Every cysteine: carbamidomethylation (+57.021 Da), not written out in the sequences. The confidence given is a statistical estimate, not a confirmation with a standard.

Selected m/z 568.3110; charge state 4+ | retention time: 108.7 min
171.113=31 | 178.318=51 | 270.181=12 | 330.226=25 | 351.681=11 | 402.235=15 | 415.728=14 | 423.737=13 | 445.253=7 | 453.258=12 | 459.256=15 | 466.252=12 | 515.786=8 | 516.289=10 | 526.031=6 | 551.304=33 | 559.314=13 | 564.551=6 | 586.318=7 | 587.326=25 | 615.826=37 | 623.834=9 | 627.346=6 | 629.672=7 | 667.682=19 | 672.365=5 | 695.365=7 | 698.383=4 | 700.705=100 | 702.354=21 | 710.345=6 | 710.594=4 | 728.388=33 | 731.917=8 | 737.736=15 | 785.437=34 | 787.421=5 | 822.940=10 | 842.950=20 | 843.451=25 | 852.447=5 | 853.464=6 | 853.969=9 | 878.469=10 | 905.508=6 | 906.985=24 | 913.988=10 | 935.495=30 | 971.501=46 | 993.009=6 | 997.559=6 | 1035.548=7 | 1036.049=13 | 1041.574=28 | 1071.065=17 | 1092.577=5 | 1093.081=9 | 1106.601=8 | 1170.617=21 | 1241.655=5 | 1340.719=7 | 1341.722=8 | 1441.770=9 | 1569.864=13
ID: AVVDGAPAMVLEAVTKDAADKAK
Confidence: high
Explained intensity: 83%; Bonds covered: 20 of 22; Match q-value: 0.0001; Neutral mass: 2269.215 Da; Residues the ladder does not order: A6-P7, M9-V10
Fragment ions: y_21^3+ at 700.705; c_20^2+ at 971.501; z_12^2+ at 615.826; c_16^2+ at 785.437; z_11^2+ at 551.304; z_22^3+ at 728.388; b_2 at 171.113; z_19^2+ at 935.495; c_11 at 1041.574; c_17^2+ iso1 at 843.451; z_3 at 330.226; z_6 at 587.326; z_18^2+ at 906.985; z_7 at 702.354; c_12 at 1170.617; c_17^2+ at 842.950; y_20^3+ at 667.682; c_22^2+ at 1071.065; c_4 at 402.235; c_5 at 459.256; z_8^2+ at 415.728; c_21^2+ iso1 at 1036.049; y_8^2+ at 423.737; c_16 at 1569.864; y_11^2+ at 559.314; b_3 at 270.181; z_9^2+ at 466.252; z_7^2+ at 351.681; z_5 at 516.289; c_19^2+ at 913.988; z_16^2+ at 822.940; c_18^2+ at 878.469; y_12^2+ at 623.834; c_15 at 1441.770; c_14 iso1 at 1341.722; z_10^2+ at 515.786; c_14 at 1340.719; z_4 at 445.253; y_6-17 at 586.318; c_21^2+ at 1035.548; z_21^3+ at 695.365; z_20^2+ at 993.009; c_7 at 627.346; z_15^2+ at 787.421; c_13 at 1241.655; z_13^2+ at 672.365; c_8 at 698.383

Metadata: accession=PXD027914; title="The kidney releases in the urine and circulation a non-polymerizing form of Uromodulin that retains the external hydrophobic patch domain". Sample conditions: organism: Homo sapiens; method: Orbitrap Fusion Lumos, trypsin digest, EThcD. The enzyme used for digestion was trypsin. For these spectra the fragmentation method was EThcD.